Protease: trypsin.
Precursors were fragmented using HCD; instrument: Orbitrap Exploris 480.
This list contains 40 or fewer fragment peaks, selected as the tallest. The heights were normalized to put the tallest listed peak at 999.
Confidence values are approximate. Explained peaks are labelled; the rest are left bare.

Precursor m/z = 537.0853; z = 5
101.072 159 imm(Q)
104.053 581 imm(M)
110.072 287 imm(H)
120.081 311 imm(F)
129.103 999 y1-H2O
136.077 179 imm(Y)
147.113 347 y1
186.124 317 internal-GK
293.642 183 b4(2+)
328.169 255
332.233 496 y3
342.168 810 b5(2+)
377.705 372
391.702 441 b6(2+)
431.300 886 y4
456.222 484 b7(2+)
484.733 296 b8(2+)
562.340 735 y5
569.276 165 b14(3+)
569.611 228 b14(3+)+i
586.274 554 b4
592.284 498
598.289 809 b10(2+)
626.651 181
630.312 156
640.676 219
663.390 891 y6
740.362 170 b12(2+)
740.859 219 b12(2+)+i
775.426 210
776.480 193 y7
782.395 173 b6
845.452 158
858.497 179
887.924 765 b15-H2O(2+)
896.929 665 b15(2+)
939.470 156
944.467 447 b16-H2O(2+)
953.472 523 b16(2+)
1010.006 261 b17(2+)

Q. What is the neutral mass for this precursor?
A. Result 2680.390 Da; calc: (m/z − 1.00728) × 5.

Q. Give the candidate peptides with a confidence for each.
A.
#1 HREYPVEGVQFHPESILTMVGKK (0.99)

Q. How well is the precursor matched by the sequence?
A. The calculated m/z comes out at 537.0832, for an error of +3.9 ppm.

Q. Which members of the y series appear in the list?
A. y1, y3, y4, y5, y6 and y7.